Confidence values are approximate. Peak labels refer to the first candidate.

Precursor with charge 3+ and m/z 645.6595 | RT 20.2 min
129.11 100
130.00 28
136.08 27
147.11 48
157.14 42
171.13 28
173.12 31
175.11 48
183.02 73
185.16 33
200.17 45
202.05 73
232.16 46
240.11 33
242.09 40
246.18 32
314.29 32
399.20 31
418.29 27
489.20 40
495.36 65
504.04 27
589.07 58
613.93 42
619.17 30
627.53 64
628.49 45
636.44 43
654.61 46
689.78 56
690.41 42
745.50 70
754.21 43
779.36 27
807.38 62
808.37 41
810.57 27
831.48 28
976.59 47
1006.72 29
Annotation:
147.11	y1
418.29	y4
619.17	y6
976.59	y9
489.20	y9++
589.07	y11++
654.61	y12++
689.78	y13++
754.21	y14++
810.57	y15++
202.05	b2
129.11	y1-H2O
Peptide matches:
#1 NSNLQAMTVNDKNSTGIK (99%)
Elemental formula: C78H135N25O30S
Monoisotopic mass: 1933.9527 Da
Mass error: +2.0 ppm
Share of listed intensity explained: 34%
Protein match: Single-stranded DNA-binding protein (ssb, P57610)
Stretches of unproven order: N1-S2, T8-V9, N10-K12, N13-S14, T15-I17

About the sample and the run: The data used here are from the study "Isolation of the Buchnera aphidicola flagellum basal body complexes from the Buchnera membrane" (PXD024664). In terms of species, the sample is from Buchnera aphidicola str. APS (Acyrthosiphon pisum). Sample details: strain: APS (symbiont of Acyrthosiphon pisum); material: Buchnera cells isolated from pea aphids; host: Acyrthosiphon pisum line LSR1, 4th instar. The protease here was trypsin. Measurements were performed with Orbitrap Fusion as the instrument. Expect fragment mass errors of up to 0.5 m/z.